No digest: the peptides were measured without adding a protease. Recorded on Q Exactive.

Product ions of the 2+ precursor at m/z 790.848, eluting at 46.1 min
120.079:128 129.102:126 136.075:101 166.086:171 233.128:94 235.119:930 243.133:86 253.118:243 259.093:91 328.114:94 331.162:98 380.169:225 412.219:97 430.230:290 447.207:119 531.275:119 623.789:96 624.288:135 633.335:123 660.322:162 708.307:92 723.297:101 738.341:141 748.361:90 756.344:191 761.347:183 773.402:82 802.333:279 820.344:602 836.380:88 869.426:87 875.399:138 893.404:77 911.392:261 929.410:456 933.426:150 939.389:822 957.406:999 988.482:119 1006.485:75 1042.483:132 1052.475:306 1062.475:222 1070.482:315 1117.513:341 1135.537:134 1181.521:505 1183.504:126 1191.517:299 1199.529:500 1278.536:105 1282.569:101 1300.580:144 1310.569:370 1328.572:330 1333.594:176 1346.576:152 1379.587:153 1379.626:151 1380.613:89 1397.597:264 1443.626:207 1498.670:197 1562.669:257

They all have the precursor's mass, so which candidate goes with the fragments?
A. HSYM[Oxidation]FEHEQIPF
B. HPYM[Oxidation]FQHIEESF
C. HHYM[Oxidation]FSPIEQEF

Answer: B

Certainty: very high
Marked peaks:
120.079 → imm F
136.075 → imm Y
166.086 → y1
235.119 → b2
243.133 → int. IE
253.118 → y2
259.093 → int. EE
380.169 → b3-H2O
624.288 → y5
708.307 → b11++
756.344 → b6-CH4SO
761.347 → y6
802.333 → b6-H2O
820.344 → b6
893.404 → b7-CH4SO
929.410 → a7
939.389 → b7-H2O
957.406 → b7
1006.485 → b8-CH4SO
1052.475 → b8-H2O
1070.482 → b8
1135.537 → b9-CH4SO
1181.521 → b9-H2O
1183.504 → y9
1199.529 → b9
1282.569 → y10-CH4SO
1300.580 → a10
1310.569 → b10-H2O
1328.572 → b10
1346.576 → y10
1379.626 → y11-CH4SO
1397.597 → b11-H2O
1443.626 → y11